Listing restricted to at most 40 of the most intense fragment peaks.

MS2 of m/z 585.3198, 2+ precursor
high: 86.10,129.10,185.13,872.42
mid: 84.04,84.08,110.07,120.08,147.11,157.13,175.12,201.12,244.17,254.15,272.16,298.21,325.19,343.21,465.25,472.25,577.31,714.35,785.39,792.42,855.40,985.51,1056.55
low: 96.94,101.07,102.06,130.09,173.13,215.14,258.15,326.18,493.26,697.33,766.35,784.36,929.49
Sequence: LAISAQNEPAR 0.99
Calculated mass: 1168.6200 Da | Share of listed intensity explained: 76% | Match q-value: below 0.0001 | Neutral mass: 1168.625 Da | Order taken from the database: Q6-N7, P9-A10
Peak labels: y1+ at 175.12 | y3+ at 343.21 | y4+ at 472.25 | y6+ at 714.35 | y7+ at 785.39 | y8+ at 872.42 | y9+ at 985.51 | y9++ at 493.26 | y10+ at 1056.55 | b2+ at 185.13 | b3+ at 298.21 | y3-NH3+ at 326.18 | y6-NH3+ at 697.33 | y8-NH3+ at 855.40 | a2+ at 157.13 | IS-CO internal at 173.13 | IS internal at 201.12 | AIS-H2O internal at 254.15 | AIS internal at 272.16 | immonium E-H2O at 84.04 | immonium L/I at 86.10 | immonium Q at 101.07 | immonium E at 102.06

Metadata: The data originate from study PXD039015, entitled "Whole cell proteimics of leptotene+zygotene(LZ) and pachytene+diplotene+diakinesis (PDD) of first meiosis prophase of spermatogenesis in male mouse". The sample derives from Mus musculus. Enzyme: trypsin. The mass spectrometer used was Q Exactive Plus, with HCD as the fragmentation method.